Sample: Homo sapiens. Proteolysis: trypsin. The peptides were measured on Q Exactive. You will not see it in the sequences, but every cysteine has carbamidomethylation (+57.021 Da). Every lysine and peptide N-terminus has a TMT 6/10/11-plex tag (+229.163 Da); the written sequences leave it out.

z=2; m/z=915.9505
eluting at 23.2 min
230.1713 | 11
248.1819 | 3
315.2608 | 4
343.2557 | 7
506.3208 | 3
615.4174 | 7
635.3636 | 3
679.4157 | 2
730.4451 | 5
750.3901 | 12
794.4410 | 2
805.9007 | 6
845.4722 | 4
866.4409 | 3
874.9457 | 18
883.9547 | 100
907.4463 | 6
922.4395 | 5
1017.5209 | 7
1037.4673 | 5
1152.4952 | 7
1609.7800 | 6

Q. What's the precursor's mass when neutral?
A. By the relation M = (m/z − 1.00728) × 2, M is 1829.886 Da.

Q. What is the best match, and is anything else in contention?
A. IYEDGDDDM[Oxidation]KR
Reliability: very high, 99%

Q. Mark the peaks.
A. 230.1713 whole tag, 315.2608 a1, 343.2557 b1, 506.3208 b2, 615.4174 y3-CH4SO, 635.3636 b3, 679.4157 y3, 730.4451 y4-CH4SO, 750.3901 b4, 794.4410 y4, 845.4722 y5-CH4SO, 883.9547 precursor-CH4SO^2, 907.4463 precursor-NH3^2, 922.4395 b6, 1017.5209 y7-CH4SO, 1037.4673 b7, 1152.4952 b8

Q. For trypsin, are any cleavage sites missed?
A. The missed-cleavage count is 1, with no cut after K10.

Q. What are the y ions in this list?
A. y3 and y4.